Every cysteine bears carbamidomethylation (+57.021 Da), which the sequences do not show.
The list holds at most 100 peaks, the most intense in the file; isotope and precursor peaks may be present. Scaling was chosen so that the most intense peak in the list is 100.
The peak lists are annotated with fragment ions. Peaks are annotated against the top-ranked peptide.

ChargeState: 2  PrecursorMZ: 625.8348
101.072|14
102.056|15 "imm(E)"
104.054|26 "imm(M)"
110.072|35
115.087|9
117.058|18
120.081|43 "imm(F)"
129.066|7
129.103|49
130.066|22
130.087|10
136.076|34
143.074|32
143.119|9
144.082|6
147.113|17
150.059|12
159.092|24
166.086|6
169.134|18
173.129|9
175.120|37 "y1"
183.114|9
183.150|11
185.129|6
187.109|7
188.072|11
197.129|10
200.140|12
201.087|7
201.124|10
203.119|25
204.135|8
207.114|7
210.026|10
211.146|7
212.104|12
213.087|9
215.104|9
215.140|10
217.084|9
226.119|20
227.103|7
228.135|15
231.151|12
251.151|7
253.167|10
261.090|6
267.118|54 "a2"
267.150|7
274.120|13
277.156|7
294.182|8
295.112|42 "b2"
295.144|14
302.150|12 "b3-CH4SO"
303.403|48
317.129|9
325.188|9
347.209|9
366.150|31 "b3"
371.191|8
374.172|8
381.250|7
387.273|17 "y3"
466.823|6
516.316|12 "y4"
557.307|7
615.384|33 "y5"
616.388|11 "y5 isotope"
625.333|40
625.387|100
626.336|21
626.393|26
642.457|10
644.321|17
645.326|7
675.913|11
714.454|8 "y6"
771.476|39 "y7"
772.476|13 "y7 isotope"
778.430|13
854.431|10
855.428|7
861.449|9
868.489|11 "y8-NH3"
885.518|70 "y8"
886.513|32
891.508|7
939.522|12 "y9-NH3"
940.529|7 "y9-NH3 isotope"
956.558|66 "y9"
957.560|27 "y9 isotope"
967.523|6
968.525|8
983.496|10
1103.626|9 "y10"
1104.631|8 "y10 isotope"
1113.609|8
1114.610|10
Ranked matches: {"M(+15.99)FANGVVELVR": "confident"}
Chemical formula: C55H91N15O16S; Calculated monoisotopic mass: 1249.6489 Da; Share of listed intensity explained: 35%; Bonds covered: 9 of 10; Source protein: GM14349p (anon-WO0153538.36, Q9VAC1)

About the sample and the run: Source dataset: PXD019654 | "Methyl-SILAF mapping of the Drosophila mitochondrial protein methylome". Sample species: Drosophila melanogaster. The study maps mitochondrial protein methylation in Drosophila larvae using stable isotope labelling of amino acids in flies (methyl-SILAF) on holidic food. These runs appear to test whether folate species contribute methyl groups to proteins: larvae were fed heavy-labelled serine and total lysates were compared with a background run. Protease for the digest: trypsin. The data were collected using HCD fragmentation.